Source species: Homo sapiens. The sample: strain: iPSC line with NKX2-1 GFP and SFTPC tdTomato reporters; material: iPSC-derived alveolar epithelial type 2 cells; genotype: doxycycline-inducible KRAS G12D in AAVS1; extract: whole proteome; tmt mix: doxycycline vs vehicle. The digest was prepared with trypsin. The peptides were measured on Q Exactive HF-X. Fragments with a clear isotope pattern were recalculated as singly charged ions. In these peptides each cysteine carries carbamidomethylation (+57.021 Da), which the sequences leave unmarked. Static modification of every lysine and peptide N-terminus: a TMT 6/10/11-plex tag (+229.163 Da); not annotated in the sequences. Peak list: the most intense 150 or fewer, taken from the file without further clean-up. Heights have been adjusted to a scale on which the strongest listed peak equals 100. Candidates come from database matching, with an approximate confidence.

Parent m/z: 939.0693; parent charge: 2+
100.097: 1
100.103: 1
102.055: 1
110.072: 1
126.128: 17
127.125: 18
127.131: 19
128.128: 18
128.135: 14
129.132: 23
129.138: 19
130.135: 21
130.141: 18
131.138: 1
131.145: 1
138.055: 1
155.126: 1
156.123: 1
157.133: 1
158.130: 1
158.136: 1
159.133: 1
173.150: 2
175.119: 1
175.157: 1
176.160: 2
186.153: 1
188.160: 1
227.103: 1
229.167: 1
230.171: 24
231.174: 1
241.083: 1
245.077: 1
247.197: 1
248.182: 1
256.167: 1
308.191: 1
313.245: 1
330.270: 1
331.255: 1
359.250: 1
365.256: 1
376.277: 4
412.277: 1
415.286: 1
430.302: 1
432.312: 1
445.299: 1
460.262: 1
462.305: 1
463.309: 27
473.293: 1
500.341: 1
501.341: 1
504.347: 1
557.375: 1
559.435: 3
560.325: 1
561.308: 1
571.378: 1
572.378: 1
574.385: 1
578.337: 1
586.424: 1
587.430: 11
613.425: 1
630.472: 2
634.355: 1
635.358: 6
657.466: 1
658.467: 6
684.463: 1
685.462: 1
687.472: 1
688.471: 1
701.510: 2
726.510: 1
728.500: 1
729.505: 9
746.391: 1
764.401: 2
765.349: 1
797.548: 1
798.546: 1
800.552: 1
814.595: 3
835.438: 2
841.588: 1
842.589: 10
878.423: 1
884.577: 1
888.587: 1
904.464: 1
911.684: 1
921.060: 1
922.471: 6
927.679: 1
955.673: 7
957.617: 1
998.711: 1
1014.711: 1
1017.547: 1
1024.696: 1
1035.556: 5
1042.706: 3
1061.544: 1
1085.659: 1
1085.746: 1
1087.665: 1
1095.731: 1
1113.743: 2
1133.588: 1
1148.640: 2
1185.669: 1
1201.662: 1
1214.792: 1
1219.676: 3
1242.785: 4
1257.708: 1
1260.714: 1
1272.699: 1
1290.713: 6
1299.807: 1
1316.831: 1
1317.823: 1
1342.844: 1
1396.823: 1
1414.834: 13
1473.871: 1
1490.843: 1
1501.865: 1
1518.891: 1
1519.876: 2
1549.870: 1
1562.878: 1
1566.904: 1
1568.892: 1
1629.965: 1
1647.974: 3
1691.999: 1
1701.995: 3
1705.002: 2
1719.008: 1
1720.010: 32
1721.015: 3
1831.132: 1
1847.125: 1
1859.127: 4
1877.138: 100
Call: KAAIISAEGDSK (prob. 0.99)
Modified residues: only the fixed ones; Molecular formula: C74[13C]12H148N17[15N]3O25; Calculated mass: 1876.1238 Da; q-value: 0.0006
Fragment assignments:
102.055	E immonium
126.128	reporter
127.125	reporter
127.131	reporter
128.128	reporter
128.135	reporter
129.132	reporter
129.138	reporter
130.135	reporter
130.141	reporter
131.138	reporter
131.145	reporter
230.171	cleaved tag
231.174	cleaved tag isotope
256.167	int. AAI
359.250	y1-NH3
376.277	y1
445.299	y2-H2O
463.309	y2
557.375	b7++
559.435	a1
560.325	y3-H2O
561.308	y3-NH3
578.337	y3
587.430	b1
630.472	a2
635.358	y4
658.467	b2
701.510	a3
729.505	b3
746.391	y5-H2O
764.401	y5
814.595	a4
835.438	y6
842.589	b4
904.464	y7-H2O
922.471	y7
927.679	a5
955.673	b5
1014.711	a6
1017.547	y8-H2O
1024.696	b6-H2O
1035.556	y8
1042.706	b6
1085.746	a7
1095.731	b7-H2O
1113.743	b7
1148.640	y9
1201.662	y10-H2O
1214.792	a8
1219.676	y10
1242.785	b8
1272.699	y11-H2O
1290.713	y11
1299.807	b9
1396.823	b10-H2O
1414.834	b10
1473.871	a11
1501.865	b11
1877.138	parent